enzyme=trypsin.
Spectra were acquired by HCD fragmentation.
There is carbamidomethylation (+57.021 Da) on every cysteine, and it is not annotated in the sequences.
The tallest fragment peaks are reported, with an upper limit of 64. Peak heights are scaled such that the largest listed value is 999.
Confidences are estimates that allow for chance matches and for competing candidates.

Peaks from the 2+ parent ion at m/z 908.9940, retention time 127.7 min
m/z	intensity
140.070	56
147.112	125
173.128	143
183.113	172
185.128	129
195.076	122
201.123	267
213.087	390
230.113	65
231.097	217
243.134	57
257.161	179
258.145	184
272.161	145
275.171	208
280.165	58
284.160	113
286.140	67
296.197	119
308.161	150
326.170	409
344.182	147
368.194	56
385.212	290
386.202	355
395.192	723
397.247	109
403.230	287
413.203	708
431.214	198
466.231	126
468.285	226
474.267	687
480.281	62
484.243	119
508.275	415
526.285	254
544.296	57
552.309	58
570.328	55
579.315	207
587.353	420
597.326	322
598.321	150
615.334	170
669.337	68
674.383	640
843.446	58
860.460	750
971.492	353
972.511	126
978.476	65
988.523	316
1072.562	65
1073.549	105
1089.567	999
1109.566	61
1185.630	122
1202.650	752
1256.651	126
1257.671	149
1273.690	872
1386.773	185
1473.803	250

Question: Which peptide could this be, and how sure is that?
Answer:
- ETLSLALTQWSLAQQK (confident)

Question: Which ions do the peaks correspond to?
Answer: y9 = 1089.567, y11 = 1273.690, y10 = 1202.650, y7 = 860.460, b4-H2O = 413.203, y4 = 474.267, y6 = 674.383, y5 = 587.353, b3-H2O = 326.170, b2-H2O = 213.087, y3-NH3 = 386.202, y8-NH3 = 971.492, b6-H2O = 597.326, y8 = 988.523, y3 = 403.230, int LS = 201.123, b5-H2O = 526.285, y13 = 1473.803, b2 = 231.097, y2 = 275.171, b4 = 431.214, y12 = 1386.773, y2-NH3 = 258.145, y2-H2O = 257.161, int LS-H2O = 183.113, b6 = 615.334, b3 = 344.182, int SLA = 272.161, int LS-CO = 173.128, int LA = 185.128, y1 = 147.112, y10-NH3 = 1185.630, int TQ = 230.113, b5 = 544.296, y5-NH3 = 570.328

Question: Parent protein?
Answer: Predicted hydrolase or acyltransferase (Bd3483, Q6MHQ7, Bdellovibrio bacteriovorus), residues 168 to 183.

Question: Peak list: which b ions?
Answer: b2, b3, b4, b5 and b6.

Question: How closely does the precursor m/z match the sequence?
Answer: Error in ppm: +0.2 (calculated m/z 908.9938).

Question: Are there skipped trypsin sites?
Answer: Missed sites: 0.